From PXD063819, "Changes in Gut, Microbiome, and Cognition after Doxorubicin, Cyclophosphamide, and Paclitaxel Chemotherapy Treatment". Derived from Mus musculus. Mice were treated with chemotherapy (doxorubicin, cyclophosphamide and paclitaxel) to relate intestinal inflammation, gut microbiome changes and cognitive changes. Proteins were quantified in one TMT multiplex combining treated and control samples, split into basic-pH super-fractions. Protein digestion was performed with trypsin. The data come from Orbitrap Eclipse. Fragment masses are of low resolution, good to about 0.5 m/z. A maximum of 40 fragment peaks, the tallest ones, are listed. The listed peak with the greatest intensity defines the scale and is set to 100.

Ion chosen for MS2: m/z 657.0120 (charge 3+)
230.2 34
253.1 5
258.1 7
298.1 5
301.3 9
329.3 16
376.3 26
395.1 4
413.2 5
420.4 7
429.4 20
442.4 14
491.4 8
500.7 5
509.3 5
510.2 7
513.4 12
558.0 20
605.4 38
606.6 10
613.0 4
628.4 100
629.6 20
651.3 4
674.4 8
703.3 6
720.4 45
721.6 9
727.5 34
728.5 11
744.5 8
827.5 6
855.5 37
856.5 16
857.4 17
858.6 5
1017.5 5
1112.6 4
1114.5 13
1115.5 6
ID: [TMT6plex]-VLADVQPC[Carbamidomethyl]HDNDK[TMT6plex]
Probability: 0.99
Modified residues: a TMT 6/10/11-plex tag on the N-terminus, carbamidomethylation on C8 and a TMT 6/10/11-plex tag on K13; Error: +0.1 ppm; Backbone bonds with an ion: 12 of 12; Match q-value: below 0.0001; Source protein: Mucin-2 (Fcgbpl1, E9PVG8); Position in protein: 2453-2465; Organism: Mus musculus; Order not shown by the fragments: none
Peak annotations:
230.2 34 unassigned
253.1 5 unassigned
258.1 7 unassigned
298.1 5 unassigned
301.3 9 a1+
329.3 16 b1+
376.3 26 y1+
395.1 4 unassigned
413.2 5 unassigned
420.4 7 unassigned
429.4 20 y5++
442.4 14 b2+
491.4 8 y2+
500.7 5 unassigned
509.3 5 y6++
510.2 7 unassigned
513.4 12 b3+
558.0 20 y7++
605.4 38 y3+
606.6 10 y3+ isotope
613.0 4 unassigned
628.4 100 b4+
629.6 20 b4+ isotope
651.3 4 p-H2O+++
674.4 8 unassigned
703.3 6 y4-NH3+
720.4 45 y4+
721.6 9 unassigned
727.5 34 b5+
728.5 11 b5+ isotope
744.5 8 unassigned
827.5 6 unassigned
855.5 37 b6+
856.5 16 b6+ isotope
857.4 17 y5+
858.6 5 y5+ isotope
1017.5 5 y6+
1112.6 4 b8+
1114.5 13 y7+
1115.5 6 y7+ isotope